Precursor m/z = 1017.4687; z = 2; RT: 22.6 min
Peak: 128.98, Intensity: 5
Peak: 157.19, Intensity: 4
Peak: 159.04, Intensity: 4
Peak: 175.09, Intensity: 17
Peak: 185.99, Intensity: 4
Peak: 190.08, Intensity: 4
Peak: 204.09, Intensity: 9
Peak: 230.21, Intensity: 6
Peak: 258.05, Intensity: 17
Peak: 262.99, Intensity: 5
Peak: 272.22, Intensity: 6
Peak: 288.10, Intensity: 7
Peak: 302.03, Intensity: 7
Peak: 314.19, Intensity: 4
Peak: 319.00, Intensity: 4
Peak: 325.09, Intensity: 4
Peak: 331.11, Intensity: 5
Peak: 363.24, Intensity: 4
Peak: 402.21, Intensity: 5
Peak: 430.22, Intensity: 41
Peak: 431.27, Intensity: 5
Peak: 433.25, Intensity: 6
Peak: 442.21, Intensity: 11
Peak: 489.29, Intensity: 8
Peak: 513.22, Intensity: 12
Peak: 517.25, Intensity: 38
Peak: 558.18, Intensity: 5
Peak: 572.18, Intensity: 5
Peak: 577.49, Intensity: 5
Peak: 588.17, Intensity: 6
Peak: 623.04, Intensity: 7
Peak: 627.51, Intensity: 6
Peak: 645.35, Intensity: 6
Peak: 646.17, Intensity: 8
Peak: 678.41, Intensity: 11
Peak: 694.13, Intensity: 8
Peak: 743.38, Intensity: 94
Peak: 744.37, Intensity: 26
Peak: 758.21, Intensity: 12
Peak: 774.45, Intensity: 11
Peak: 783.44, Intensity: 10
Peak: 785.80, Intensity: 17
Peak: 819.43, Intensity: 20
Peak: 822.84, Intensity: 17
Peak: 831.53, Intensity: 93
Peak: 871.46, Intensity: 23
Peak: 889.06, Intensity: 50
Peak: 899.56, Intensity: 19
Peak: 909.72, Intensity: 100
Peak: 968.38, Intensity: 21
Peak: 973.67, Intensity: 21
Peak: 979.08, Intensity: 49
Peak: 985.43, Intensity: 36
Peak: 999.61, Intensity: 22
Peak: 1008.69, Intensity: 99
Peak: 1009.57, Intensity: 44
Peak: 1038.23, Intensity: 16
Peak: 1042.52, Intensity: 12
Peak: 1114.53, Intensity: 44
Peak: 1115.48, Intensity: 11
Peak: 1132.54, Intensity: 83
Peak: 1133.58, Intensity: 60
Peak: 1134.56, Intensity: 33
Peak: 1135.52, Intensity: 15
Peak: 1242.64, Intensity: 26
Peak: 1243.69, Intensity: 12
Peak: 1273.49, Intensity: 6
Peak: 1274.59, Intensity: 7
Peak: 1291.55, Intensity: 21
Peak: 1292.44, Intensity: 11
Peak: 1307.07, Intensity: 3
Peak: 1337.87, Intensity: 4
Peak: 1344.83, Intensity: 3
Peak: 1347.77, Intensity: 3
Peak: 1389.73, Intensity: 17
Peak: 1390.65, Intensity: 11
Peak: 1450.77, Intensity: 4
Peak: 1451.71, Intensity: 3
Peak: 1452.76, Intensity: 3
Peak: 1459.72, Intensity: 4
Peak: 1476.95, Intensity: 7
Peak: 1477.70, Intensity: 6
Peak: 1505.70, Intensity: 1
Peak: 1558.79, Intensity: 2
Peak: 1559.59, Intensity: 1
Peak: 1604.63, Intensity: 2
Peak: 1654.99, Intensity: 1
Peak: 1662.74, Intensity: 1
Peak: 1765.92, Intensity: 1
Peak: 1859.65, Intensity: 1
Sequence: AWDGQSFKENQPESPSAR
Estimated confidence: 99%
Elemental formula: C87H128N26O31 | Calculated mass: 2032.9239 Da | Mass error: -0.5 ppm | Explained intensity: 51% | Bond coverage: 13 of 17 | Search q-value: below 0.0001 | Protein: Ribosomal biogenesis protein LAS1L (Las1l, A2BE28) | Protein positions: 7-24 | Protein's organism: Mus musculus | Stretches of unproven order: A1-W2, G4-Q5, P15-A17
Labelled peaks: 175.09 [y1+], 430.22 [y4+], 517.25 [y5+], 646.17 [y6+], 743.38 [y7+], 871.46 [y8+], 985.43 [y9+], 1114.53 [y10+], 1242.64 [y11+], 1389.73 [y12+], 831.53 [y15++], 889.06 [y16++], 258.05 [b2+], 558.18 [b5+], 645.35 [b6+], 1291.55 [b11+], 1604.63 [b14+], 157.19 [y1-H2O+], 968.38 [y9-NH3+], 1459.72 [y13-NH3+], 774.45 [b7-H2O+], 1273.49 [b11-H2O+], 1274.59 [b11-NH3+], 230.21 [a2+], 402.21 [a4+], 1008.69 [prec-H2O++], 159.04 [imm(W)], 431.27 [y4+ iso1], 744.37 [y7+ iso1], 1115.48 [y10+ iso1], 1243.69 [y11+ iso1], 1292.44 [b11+ iso1], 1390.65 [y12+ iso1]

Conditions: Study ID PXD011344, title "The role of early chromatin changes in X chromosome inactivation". The biological material was derived from Mus musculus. Sample details: strain: TX1072 female embryonic stem cell line or derived clone; material: embryonic stem cell nuclear extract; extract: anti-FLAG immunoprecipitation, on-bead digest. The proteins underwent trypsin digestion. Spectra were acquired by HCD fragmentation; the instrument was Orbitrap Fusion. Low-resolution MS/MS; allow 0.5 m/z on fragment masses.